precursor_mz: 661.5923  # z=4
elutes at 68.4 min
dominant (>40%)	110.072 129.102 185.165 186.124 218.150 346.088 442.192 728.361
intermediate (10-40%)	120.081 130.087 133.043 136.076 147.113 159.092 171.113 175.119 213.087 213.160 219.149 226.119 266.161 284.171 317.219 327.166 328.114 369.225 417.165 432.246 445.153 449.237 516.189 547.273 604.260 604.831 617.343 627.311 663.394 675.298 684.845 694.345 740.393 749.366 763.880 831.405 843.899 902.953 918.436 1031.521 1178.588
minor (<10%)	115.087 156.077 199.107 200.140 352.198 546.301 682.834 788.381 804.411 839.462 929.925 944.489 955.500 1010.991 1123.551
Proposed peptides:
1) VLGKPQTDPTLEWFLSHC[+57.0215]HIHK (very high)
Mods: carbamidomethylation on C18
Calculated monoisotopic mass: 2642.3428 Da
Mass error: -1.0 ppm
Intensity explained: 50%
Bond coverage: 12 of 21
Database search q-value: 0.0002
Residues the ladder does not order: V1-L2, G3-K4, P5-Q6, T7-D8, P9-E12, C18-I20
What each peak is:
147.11	y1
284.17	y2
694.35	y5
831.41	y6
918.44	y7
1031.52	y8
1178.59	y9
682.83	y10^2+
902.95	y14^2+
1010.99	y16^2+
1123.55	y18^2+
749.37	y18^3+
213.16	b2
839.46	b8
129.10	y1-18
130.09	y1-17
266.16	y2-18
185.17	a2
327.17	int PQT
442.19	int PQTD
627.31	int PTLEW
110.07	Imm-H
120.08	Imm-F
133.04	Imm-C(cam)
159.09	Imm-W

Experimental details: Digestion was done with trypsin. Note that the data were acquired on Q Exactive HF with HCD fragmentation.